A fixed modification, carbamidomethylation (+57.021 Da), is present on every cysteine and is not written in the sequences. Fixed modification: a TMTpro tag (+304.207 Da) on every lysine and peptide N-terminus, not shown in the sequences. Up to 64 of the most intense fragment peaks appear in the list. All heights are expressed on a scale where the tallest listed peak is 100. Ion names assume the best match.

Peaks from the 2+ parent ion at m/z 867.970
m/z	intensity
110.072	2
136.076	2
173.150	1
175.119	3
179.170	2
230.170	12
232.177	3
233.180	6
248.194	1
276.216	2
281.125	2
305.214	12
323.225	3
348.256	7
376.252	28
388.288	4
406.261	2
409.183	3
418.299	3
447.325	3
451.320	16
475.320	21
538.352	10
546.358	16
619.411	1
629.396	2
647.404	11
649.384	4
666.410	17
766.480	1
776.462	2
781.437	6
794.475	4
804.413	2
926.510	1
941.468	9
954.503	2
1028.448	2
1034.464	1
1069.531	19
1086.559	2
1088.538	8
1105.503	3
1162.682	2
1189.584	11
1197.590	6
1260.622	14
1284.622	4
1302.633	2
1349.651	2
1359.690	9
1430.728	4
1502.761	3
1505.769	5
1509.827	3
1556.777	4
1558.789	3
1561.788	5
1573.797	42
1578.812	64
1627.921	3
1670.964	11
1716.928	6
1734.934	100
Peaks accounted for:
305.214: intact tag
348.256: a1
376.252: b1
447.325: a2
451.320: y1
475.320: b2
538.352: y2
546.358: b3
619.411: a4
629.396: b4-H2O
647.404: b4
649.384: y3-NH3
666.410: y3
766.480: a5
776.462: b5-H2O
781.437: y4
794.475: b5
926.510: a6
941.468: y5
954.503: b6
1069.531: b7
1088.538: y6
1189.584: y7
1197.590: b8
1260.622: y8
1284.622: b9
1359.690: y9
1734.934: prec
Proposed peptide: AVATFCDQSK [confident]
Modifications: only the fixed ones
Formula: C63[13C]14H125N15[15N]4O23S
Intensity explained: 61%
Bonds covered: 9 of 9
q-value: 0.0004
Protein: Complement C1q subcomponent subunit A (C1QA, A0A9F5MVI8)
Location: 183-192
Precursor neutral mass: 1733.925 Da
Stretches of unproven order: none

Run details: Taxonomy: Python bivittatus. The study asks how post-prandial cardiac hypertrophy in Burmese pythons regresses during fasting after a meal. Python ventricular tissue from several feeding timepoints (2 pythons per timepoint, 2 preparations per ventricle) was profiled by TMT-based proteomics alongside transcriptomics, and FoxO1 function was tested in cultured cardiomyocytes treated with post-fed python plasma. Conditions of this sample: material: heart ventricle tissue; mixed: pooled feeding timepoints (TMT multiplex). Digestion of the proteins employed trypsin. Acquired on Q Exactive HF-X. Processing: isotope clusters collapsed and converted to charge 1; other peaks left as measured.